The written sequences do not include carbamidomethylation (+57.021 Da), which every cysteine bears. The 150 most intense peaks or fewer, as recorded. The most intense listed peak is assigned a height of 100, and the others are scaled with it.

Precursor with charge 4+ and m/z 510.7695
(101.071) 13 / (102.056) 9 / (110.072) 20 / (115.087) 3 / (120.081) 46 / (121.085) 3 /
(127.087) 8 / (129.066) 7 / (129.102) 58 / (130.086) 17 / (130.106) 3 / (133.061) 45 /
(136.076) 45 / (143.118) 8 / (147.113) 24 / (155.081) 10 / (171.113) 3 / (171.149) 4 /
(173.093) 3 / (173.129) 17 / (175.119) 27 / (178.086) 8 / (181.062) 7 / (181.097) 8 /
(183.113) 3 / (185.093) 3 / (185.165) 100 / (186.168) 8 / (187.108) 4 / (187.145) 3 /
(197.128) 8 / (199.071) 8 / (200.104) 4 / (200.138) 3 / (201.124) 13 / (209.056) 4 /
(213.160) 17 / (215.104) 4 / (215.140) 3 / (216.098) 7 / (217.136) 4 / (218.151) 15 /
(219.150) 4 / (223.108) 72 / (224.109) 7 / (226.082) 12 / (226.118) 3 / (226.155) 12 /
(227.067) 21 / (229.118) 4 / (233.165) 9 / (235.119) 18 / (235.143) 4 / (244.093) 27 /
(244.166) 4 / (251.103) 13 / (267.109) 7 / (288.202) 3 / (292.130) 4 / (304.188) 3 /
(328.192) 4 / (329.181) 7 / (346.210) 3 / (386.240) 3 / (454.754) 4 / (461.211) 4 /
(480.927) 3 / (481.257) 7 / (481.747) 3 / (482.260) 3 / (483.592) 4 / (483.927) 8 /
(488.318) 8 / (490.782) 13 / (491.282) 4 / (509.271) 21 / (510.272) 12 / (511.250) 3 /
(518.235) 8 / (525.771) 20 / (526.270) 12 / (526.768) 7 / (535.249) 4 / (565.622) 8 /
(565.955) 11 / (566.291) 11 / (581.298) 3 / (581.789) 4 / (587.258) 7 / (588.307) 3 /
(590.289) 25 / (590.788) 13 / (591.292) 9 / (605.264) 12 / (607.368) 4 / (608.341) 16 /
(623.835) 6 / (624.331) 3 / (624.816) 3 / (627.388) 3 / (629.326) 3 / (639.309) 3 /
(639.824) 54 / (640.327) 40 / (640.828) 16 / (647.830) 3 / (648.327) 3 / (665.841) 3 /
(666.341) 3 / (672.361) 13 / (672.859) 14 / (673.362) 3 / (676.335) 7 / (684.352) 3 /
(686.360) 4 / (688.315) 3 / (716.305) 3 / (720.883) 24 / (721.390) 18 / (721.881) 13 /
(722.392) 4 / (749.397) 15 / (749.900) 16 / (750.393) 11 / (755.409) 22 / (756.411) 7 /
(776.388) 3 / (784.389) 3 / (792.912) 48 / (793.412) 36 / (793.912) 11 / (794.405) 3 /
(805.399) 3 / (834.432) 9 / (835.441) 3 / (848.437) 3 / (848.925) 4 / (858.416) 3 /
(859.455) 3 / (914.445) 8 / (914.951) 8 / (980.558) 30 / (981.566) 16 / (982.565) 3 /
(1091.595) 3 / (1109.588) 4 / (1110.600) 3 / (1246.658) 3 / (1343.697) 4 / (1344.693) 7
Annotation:
* 147.113 = y1 +K
* 218.151 = y2 +A
* 346.210 = y3 +Q
* 608.341 = y5 +VY
* 755.409 = y6 +F
* 980.558 = y8 +PK
* 490.782 = y8(2+)
* 1109.588 = y9 +E
* 1246.658 = y10 +H
* 623.835 = y10(2+)
* 1343.697 = y11 +P
* 672.361 = y11(2+)
* 720.883 = y12(2+) +P
* 480.927 = y12(3+)
* 749.397 = y13(2+) +G
* 792.912 = y14(2+) +S
* 914.445 = y16(2+) +DQ
* 213.160 = b2 +LV
* 328.192 = b3 +D
* 565.622 = b15(3+)
* 129.102 = y1-18
* 130.086 = y1-17
* 200.138 = y2-18
* 201.124 = y2-17
* 329.181 = y3-17
* 1091.595 = y9-18
* 784.389 = y14-17(2+)
* 848.437 = y15-17(2+)
* 776.388 = b8-18
* 185.165 = a2
* 127.087 = int(GP-28)
* 155.081 = int(GP)
* 187.108 = int(VD-28)
* 200.104 = int(QA)
* 215.104 = int(VD)
* 216.098 = int(QS)
* 226.155 = int(PK)
* 235.119 = int(PH)
* 244.093 = int(DQ)
* 267.109 = int(HE)
* 292.130 = int(YQ)
* 686.360 = int(PPHEPK)
* 101.071 = immonium Q
* 102.056 = immonium E
* 110.072 = immonium H
* 120.081 = immonium F
* 136.076 = immonium Y
* 121.085 = immonium F isotope
* 130.106 = y1-18 isotope
* 186.168 = a2 isotope
* 491.282 = y8(2+) isotope
* 565.955 = b15(3+) isotope
* 566.291 = b15(3+) 2nd isotope
* 624.331 = y10(2+) isotope
* 672.859 = y11(2+) isotope
* 673.362 = y11(2+) 2nd isotope
* 721.390 = y12(2+) isotope
* 749.900 = y13(2+) isotope
* 756.411 = y6 isotope
* 793.412 = y14(2+) isotope
* 793.912 = y14(2+) 2nd isotope
* 914.951 = y16(2+) isotope
* 981.566 = y8 isotope
* 982.565 = y8 2nd isotope
* 1110.600 = y9 isotope
Proposed peptide: LVDQSGPPHEPKFVYQAK
Posterior probability: 0.99
Mods: none; Chemical formula: C94H142N24O27; Monoisotopic mass: 2039.0476 Da; Precursor error: +0.6 ppm; Share of listed intensity explained: 55%; Residues the ladder does not order: L1-V2, P11-K12, V14-Y15

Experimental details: Species sampled: Homo sapiens. Sample conditions: material: peripheral blood mononuclear cells; treatment: inflammatory stimulation plus dexamethasone; extract: nuclear proteins; method: Q Exactive LC-MS/MS. Proteins were proteolysed with trypsin. MS2 fragmentation method: HCD.